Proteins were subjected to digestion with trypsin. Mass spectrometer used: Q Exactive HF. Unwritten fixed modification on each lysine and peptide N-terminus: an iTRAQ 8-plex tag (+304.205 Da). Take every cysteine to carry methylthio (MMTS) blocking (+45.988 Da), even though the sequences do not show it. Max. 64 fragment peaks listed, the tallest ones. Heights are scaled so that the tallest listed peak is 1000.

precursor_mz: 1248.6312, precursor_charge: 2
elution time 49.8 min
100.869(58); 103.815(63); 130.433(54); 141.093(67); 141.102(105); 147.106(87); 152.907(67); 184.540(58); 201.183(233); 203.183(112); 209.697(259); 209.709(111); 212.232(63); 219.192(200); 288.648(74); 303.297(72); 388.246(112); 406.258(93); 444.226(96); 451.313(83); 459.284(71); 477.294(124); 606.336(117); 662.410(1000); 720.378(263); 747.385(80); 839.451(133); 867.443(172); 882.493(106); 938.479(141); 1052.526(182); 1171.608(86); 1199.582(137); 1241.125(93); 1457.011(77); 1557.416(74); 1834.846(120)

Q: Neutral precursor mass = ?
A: Mass (neutral) 2495.248 Da, computed as (m/z − 1.00728) × 2.

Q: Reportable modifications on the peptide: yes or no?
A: No reportable modification.

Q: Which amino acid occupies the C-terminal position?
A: The residue is lysine (K).

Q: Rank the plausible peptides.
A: TAENFANFTGEQGYPGGK (prob. 0.99)

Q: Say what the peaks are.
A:
- b1, 406.258
- y1, 451.313
- b2-H2O, 459.284
- b2, 477.294
- b3, 606.336
- y4, 662.410
- b4, 720.378
- a5, 839.451
- b5, 867.443
- y6, 882.493
- b6, 938.479
- b7, 1052.526
- b8, 1199.582
- b14, 1834.846

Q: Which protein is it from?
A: Chlorophyll a-b binding protein, chloroplastic (LOC123189406, W5AY52), residues 178 to 195.

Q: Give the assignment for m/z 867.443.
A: m/z: 867.443 | Ion: b5 | Description: the first 5 residues (TAENF), charge 1+

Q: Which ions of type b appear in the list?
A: b1, b2, b3, b4, b5, b6, b7, b8 and b14.

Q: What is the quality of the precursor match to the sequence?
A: Expected m/z 1248.6344; deviation -2.6 ppm.